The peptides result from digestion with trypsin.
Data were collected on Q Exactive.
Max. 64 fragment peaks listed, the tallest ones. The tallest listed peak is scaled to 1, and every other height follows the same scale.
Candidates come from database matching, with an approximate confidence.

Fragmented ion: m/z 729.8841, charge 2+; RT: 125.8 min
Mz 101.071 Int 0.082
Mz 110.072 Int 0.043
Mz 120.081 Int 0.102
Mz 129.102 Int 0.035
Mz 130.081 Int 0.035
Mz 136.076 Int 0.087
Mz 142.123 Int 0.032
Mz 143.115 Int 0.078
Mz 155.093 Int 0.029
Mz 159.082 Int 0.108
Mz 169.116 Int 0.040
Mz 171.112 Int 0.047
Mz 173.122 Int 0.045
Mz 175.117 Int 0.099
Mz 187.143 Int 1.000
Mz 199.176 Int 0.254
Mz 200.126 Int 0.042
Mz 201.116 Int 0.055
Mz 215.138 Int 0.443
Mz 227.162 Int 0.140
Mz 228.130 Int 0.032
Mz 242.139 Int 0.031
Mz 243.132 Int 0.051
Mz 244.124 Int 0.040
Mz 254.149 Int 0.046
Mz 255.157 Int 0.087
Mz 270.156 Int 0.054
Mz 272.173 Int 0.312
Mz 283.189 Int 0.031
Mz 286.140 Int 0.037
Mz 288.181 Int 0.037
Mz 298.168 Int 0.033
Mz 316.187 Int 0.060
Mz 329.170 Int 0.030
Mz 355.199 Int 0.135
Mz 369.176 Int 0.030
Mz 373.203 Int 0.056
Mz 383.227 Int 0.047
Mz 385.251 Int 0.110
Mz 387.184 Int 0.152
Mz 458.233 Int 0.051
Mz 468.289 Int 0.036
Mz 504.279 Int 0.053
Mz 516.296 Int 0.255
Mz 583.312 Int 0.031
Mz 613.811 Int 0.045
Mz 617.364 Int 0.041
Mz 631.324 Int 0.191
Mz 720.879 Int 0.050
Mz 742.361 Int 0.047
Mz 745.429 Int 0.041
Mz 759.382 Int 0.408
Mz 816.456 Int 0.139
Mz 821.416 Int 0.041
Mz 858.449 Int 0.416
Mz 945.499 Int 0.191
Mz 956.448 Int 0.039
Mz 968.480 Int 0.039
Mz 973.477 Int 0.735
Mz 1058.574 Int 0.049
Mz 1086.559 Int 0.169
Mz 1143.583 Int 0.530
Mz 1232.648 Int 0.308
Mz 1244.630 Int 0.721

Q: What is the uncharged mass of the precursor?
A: The expression (m/z − 1.00728) × 2 evaluates to 1457.754 Da.

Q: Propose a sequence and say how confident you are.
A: TLTGLDVQDMLPR (confidence 0.99)

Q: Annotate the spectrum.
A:
ion	m/z
immonium Q	101.071
int. GL	171.112
y1	175.117
a2	187.143
b2	215.138
y2	272.173
int. GLD	286.140
b3	316.187
b4-H2O	355.199
int. TGLD	387.184
y4	516.296
b6-H2O	583.312
y11-H2O²⁺	613.811
y5	631.324
precursor-H2O²⁺	720.879
y6-NH3	742.361
y6	759.382
y7	858.449
y8-NH3	956.448
y8	973.477
y9	1086.559
y10	1143.583
y11	1244.630

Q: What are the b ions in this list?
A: b2 and b3.

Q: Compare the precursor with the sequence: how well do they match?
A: A theoretical m/z of 729.8847 puts the error at -0.8 ppm.

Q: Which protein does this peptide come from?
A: Carbonic anhydrase 6 (CA6, P23280), residues 195 to 207.

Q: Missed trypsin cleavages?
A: None.